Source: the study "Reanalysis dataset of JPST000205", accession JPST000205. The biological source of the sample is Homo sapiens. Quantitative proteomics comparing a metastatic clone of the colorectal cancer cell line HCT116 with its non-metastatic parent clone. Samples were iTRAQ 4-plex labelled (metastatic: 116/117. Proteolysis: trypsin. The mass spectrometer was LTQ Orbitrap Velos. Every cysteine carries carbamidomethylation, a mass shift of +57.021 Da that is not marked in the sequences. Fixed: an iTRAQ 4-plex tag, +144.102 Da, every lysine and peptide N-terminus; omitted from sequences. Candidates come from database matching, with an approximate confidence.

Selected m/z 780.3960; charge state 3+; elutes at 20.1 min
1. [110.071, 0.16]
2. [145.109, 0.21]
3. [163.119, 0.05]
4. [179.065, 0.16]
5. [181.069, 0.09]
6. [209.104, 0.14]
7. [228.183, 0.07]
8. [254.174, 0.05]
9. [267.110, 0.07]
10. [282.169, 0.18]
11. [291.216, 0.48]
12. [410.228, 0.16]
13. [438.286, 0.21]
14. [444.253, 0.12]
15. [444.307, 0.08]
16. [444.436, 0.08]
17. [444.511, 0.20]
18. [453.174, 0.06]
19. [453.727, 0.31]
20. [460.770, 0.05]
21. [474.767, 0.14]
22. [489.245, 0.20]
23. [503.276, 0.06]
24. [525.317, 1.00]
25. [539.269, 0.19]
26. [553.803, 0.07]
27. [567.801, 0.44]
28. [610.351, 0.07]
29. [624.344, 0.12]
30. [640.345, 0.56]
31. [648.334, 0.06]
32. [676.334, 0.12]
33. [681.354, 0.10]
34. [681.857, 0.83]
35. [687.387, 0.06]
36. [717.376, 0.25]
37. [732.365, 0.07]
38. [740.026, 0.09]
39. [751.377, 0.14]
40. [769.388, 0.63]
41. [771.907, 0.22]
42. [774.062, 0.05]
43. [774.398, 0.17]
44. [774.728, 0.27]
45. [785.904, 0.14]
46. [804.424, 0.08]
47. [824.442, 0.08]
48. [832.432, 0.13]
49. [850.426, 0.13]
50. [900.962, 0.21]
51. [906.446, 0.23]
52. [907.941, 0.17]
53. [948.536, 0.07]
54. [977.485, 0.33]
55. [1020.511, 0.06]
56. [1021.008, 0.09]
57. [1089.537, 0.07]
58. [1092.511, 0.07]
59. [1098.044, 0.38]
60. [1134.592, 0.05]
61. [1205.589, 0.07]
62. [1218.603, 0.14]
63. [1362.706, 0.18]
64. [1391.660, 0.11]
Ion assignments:
291.216: y1
438.286: y2
525.317: y3
640.345: y4
769.388: y5
906.446: y6
453.727: y6++
977.485: y7
489.245: y7++
1092.511: y8
1205.589: y9
1391.660: y11
832.432: y12++
900.962: y13++
282.169: b1
410.228: b2
539.269: b3
676.334: b4
948.536: b5
474.767: b5++
503.276: b6++
1134.592: b7
567.801: b7++
624.344: b8++
1362.706: b9
681.857: b9++
717.376: b10++
785.904: b11++
850.426: b12++
907.941: b13++
751.377: y5-H2O
1020.511: y15-H2O++
1021.008: y15-NH3++
254.174: a1
648.334: a4
774.398: prec-H2O+++
774.728: prec-NH3+++
209.104: AH internal
267.110: EH internal
453.174: DAHE internal
110.071: Imm-H
145.109: intact tag
Candidate peptides:
1) HQEHKGEIDAHEDSFK - 99%
Modified residues: only the fixed ones | Mass error: -0.2 ppm | Intensity explained: 80% | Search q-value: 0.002 | Protein match: Spectrin alpha chain, non-erythrocytic 1 (SPTAN1, Q13813) | Location: 403-418 | Neutral mass: 2338.166 Da